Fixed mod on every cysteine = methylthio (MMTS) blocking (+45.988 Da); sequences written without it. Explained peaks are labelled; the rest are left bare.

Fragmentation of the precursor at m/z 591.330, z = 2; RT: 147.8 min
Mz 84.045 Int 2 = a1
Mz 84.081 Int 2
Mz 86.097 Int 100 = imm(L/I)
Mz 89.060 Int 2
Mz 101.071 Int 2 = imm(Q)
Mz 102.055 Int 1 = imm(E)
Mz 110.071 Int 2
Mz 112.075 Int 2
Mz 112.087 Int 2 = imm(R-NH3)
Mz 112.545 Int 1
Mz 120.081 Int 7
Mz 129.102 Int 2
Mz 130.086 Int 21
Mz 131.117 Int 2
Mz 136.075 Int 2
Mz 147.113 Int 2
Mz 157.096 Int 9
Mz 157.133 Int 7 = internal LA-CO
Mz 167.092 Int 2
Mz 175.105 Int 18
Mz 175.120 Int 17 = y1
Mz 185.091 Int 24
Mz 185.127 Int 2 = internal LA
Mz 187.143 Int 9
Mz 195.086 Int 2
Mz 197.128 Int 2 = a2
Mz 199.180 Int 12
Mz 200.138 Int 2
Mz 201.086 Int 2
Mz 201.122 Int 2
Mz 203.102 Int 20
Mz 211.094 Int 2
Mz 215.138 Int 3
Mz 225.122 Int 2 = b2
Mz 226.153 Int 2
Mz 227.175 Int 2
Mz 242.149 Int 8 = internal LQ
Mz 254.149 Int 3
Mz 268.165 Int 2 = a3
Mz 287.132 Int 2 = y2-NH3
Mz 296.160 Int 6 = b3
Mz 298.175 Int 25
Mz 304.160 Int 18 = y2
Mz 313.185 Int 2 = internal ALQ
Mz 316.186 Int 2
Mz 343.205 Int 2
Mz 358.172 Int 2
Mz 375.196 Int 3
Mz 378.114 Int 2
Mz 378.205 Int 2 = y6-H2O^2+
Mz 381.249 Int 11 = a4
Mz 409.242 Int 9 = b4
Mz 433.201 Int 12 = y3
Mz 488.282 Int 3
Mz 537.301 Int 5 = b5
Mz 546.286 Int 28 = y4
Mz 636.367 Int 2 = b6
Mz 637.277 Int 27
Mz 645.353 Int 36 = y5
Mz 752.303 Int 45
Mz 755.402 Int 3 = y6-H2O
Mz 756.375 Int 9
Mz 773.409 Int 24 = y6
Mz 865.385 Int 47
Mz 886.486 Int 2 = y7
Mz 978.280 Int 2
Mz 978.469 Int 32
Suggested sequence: [Gln->pyro-Glu]-QLALQVLEER - 99%
Monoisotopic mass: 1180.6452 Da
Share of listed intensity explained: 46%
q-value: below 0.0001
Organism: Saccharomyces cerevisiae
Precursor neutral mass: 1180.645 Da
Residues the ladder does not order: Q1-L2
Looks chimeric with: TTLLDCLAER, 2+, precursor 590.79. Ions: 203.102 -> b2; 316.186 -> b3; 375.196 -> y3; 488.282 -> y4; 637.277 -> y5; 752.303 -> y6; 865.385 -> y7; 978.469 -> y8

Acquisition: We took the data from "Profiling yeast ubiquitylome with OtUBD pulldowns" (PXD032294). The sample was prepared from Saccharomyces cerevisiae. Conditions of this sample: material: whole cell lysate, affinity pulldown eluate; medium: YPD; time: mid-exponential phase. Protease: trypsin. Data acquired on Q Exactive.